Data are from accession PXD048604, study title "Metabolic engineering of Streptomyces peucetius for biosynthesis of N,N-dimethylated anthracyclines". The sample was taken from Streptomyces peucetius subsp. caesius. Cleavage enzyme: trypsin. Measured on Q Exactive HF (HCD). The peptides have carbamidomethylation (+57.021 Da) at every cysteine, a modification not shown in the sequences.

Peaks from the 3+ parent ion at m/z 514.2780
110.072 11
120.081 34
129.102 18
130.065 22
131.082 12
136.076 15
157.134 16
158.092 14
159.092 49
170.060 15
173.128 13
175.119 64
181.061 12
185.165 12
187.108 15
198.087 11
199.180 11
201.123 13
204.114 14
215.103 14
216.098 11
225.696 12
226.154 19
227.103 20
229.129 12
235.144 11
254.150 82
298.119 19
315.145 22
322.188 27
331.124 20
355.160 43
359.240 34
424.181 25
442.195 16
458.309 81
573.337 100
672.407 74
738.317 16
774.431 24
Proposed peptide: WQPEQSLVDVLAR (prob. 99%)
Molecular formula: C69H109N19O21 | Precursor error: +4.9 ppm | Bond coverage: 6 of 12 | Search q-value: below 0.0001 | Observed mass: 1539.812 Da
Marked peaks:
158.092	y1-NH3
159.092	imm(W)
173.128	internal SL-CO
175.119	y1
187.108	internal VD-CO
198.087	internal QS-H2O
201.123	internal SL
215.103	internal VD
216.098	internal QS
227.103	internal PE
229.129	y2-NH3
298.119	b2-NH3
315.145	b2
355.160	internal QPE
359.240	y3
442.195	internal PEQS
458.309	y4
573.337	y5
672.407	y6
738.317	b6-H2O